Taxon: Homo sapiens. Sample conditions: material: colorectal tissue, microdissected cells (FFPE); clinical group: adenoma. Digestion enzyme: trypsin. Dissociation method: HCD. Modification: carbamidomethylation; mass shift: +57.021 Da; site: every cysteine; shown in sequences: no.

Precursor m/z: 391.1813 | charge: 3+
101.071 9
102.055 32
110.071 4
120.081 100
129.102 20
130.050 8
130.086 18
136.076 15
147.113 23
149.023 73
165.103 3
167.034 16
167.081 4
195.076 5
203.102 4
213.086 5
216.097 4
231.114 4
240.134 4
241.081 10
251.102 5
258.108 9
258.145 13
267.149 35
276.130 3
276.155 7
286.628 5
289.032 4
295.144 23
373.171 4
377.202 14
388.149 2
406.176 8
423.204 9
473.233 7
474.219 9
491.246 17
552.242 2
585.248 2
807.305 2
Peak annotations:
120.08,immonium F
267.15,a2
102.06,immonium E
147.11,y1
295.14,b2
129.10,y1-H2O
130.09,y1-NH3
491.25,y4
377.20,y3
258.15,y2-H2O
101.07,immonium Q
258.11,int(QE)
423.20,b3
474.22,y4-NH3
406.18,b3-NH3
473.23,y4-H2O
276.16,y2
216.10,int(NT)
552.24,b4
Top candidate: FFQEENTEK
Estimated confidence: 0.99
Monoisotopic mass: 1170.5193 Da
Precursor error: +2.3 ppm
Backbone bonds with an ion: 7 of 8
Source protein: 26S proteasome non-ATPase regulatory subunit 12 (PSMD12, O00232)
Organism: Homo sapiens
Observed mass: 1170.522 Da